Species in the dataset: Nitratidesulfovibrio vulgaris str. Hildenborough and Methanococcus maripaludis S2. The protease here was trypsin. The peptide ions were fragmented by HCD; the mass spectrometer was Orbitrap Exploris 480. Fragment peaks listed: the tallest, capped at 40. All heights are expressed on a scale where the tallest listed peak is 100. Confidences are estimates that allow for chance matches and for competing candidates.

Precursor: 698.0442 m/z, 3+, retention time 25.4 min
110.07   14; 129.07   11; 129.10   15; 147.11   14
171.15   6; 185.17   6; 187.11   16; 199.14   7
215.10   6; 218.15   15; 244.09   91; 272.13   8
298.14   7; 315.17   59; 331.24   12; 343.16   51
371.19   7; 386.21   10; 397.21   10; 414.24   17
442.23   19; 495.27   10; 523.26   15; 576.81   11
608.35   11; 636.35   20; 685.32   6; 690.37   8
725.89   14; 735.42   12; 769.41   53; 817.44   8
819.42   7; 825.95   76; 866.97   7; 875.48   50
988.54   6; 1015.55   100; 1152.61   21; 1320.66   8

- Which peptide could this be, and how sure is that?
  AGDVVLSANLHPVNSTADLAK
Conf.: 99%
Close rivals: none in contention

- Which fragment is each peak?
  immonium H = 110.07 | b2 = 129.07 | y1-H2O = 129.10 | y1 = 147.11 | int. VV-CO = 171.15 | int. DV-CO = 187.11 | int. VV = 199.14 | int. DV = 215.10 | y2 = 218.15 | b3 = 244.09 | int. GDV = 272.13 | a4 = 315.17 | y3 = 331.24 | b4 = 343.16 | int. GDVV = 371.19 | int. LSAN = 386.21 | a5 = 414.24 | b5 = 442.23 | y11^2+ = 576.81 | y13^2+ = 690.37 | y14^2+ = 725.89 | y15^2+ = 769.41 | y16-NH3^2+ = 817.44 | y8 = 819.42 | y16^2+ = 825.95 | y17-NH3^2+ = 866.97 | y17^2+ = 875.48 | y10 = 1015.55 | y11 = 1152.61

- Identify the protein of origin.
  Probable periplasmic serine endoprotease DegP-like (DVU_1468, Q72C16, Nitratidesulfovibrio vulgaris), residues 429 to 449.